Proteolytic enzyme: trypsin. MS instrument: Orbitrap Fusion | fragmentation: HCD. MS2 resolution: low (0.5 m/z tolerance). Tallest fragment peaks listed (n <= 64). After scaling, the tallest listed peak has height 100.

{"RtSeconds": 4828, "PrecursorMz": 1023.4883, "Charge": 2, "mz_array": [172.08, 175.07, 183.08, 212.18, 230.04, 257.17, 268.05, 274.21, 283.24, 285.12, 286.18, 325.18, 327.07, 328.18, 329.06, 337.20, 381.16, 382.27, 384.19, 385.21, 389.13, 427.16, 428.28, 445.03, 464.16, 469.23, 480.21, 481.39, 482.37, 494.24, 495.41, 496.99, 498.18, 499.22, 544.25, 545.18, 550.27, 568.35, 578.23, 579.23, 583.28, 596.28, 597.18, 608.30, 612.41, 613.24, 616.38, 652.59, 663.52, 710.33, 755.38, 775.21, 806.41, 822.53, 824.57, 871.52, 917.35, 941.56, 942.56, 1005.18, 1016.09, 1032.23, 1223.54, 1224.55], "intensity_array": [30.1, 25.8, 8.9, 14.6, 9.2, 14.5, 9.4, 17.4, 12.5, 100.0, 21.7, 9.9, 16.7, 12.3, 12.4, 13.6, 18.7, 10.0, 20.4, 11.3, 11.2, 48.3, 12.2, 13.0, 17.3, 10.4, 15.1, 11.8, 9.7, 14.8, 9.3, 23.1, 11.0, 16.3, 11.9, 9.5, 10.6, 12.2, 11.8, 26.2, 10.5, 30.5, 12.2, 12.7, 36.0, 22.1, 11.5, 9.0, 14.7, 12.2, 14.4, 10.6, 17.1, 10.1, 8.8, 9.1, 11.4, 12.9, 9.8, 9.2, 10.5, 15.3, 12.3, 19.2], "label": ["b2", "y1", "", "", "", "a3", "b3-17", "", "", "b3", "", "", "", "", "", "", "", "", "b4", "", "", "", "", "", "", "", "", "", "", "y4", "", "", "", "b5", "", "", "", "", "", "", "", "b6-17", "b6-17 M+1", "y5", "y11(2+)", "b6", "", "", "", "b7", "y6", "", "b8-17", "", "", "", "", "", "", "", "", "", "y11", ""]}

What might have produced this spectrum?
NGLVDNPLPGQADFNGFDR
P(correct): 0.99